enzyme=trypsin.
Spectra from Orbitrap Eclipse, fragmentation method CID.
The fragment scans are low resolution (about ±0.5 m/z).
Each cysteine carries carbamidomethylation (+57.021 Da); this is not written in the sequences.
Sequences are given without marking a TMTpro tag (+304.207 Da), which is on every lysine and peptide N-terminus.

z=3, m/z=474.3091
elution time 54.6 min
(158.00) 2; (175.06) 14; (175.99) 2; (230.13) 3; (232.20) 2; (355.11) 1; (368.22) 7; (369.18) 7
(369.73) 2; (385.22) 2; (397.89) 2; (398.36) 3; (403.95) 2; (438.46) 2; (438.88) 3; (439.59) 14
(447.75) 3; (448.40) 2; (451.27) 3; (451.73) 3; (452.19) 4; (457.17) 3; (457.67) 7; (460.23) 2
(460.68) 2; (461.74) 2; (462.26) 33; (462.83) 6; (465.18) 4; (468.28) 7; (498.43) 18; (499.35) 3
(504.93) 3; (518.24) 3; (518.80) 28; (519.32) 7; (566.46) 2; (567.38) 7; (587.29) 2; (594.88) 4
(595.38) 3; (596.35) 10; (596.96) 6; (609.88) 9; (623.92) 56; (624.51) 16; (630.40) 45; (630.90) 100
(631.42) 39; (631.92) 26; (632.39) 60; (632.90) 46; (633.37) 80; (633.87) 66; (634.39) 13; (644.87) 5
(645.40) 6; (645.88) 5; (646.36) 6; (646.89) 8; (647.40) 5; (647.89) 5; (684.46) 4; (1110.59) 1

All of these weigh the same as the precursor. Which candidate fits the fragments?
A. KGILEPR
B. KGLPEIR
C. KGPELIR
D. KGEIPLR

Option D, KGEIPLR. How many b and y ions match? 5 for A, 6 for B, 6 for C and 10 for D.

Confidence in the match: 0.99
Marked peaks: [(175.06, "y1+"), (385.22, "y3+"), (498.43, "y4+"), (684.46, "y6+"), (397.89, "b2++"), (462.26, "b3++"), (518.80, "b4++"), (567.38, "b5++"), (623.92, "b6++"), (368.22, "y3-NH3+"), (499.35, "y4+ 13C")]